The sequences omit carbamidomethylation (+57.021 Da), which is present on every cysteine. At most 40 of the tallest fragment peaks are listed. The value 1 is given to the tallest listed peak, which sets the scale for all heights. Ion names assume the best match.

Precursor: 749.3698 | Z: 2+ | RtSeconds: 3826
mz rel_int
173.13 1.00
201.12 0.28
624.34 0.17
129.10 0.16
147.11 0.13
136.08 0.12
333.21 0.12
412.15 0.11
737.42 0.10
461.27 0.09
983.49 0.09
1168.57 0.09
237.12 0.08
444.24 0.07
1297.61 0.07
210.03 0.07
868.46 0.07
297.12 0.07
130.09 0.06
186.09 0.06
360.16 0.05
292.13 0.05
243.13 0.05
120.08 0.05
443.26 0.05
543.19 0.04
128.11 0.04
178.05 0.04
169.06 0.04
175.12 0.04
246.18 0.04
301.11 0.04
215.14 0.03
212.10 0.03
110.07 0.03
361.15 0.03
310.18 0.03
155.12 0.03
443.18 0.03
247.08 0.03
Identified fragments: 173.13 a2; 201.12 b2; 624.34 y5; 129.10 y1-H2O; 147.11 y1; 136.08 imm Y; 333.21 y3; 737.42 y6; 461.27 y4; 983.49 y8; 1168.57 y10; 444.24 y4-NH3; 1297.61 y11; 868.46 y7; 130.09 y1-NH3; 186.09 int(GQ); 360.16 int(DML); 292.13 int(YQ); 443.26 y4-H2O; 246.18 y2; 301.11 int(GQD); 247.08 int(DM)
ID: TVEGQDMLYQSVK (0.99)
PTMs: none; Mass error: +4.6 ppm; Matched intensity: 78%; Backbone bonds with an ion: 10 of 12; Precursor neutral mass: 1496.725 Da; Residues whose order the peaks leave open: T1-V2, G4-Q5

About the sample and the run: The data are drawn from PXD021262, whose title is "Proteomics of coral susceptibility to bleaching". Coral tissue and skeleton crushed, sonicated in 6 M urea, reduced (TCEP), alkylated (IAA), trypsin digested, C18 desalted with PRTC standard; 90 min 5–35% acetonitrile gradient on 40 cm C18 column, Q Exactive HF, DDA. The digestion used trypsin. The peptide ions were fragmented by HCD.